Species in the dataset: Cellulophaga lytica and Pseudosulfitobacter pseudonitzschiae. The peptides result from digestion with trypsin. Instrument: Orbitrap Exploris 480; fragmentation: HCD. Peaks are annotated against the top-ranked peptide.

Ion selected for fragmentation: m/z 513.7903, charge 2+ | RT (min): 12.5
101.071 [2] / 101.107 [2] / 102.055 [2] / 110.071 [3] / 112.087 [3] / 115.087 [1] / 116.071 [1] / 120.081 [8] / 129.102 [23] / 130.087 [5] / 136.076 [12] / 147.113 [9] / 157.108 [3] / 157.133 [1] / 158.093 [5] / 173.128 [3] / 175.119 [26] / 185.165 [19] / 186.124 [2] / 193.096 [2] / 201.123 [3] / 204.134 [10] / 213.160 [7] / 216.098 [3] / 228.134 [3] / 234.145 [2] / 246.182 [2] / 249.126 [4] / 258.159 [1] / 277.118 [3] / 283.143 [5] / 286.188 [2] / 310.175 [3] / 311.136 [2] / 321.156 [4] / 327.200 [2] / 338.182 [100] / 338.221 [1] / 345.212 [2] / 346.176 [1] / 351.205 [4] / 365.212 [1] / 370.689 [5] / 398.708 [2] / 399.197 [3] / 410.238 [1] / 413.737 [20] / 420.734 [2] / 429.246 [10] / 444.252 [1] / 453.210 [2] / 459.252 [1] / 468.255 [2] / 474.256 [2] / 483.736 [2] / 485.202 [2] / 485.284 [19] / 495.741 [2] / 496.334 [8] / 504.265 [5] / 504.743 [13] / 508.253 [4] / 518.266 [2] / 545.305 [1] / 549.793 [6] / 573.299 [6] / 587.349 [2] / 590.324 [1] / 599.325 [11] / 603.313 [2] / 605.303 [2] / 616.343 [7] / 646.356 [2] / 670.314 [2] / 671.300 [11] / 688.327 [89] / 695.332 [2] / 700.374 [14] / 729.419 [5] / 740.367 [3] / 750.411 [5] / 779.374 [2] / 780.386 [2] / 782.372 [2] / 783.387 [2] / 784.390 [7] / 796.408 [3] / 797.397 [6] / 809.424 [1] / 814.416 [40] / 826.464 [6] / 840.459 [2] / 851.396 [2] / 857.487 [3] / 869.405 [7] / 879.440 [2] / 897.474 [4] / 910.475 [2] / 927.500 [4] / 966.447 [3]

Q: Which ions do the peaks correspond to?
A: 112.09 is imm R-NH3, 157.11 is y(1)-H2O, 158.09 is y(1)-NH3, 175.12 is y(1), 185.17 is a(2), 213.16 is b(2), 310.18 is b(3)-NH3, 327.20 is b(3), 398.71 is y(7)-H2O^2, 399.20 is y(7)-NH3^2, 410.24 is b(4)-H2O, 468.26 is y(4)-NH3, 485.28 is y(4), 599.33 is y(5), 700.37 is y(6), 796.41 is y(7)-H2O, 797.40 is y(7)-NH3, 814.42 is y(7), 910.48 is y(8)-NH3, 927.50 is y(8)

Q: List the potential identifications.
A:
1. VLNTNPNVR | 99%
Likely co-fragmented peptide: RSSLEDYR/2 at m/z 513.26, with 338.18 is y(2), 453.21 is y(3), 573.30 is b(5), 688.33 is b(6), 695.33 is y(5), 782.37 is y(6), 869.41 is y(7)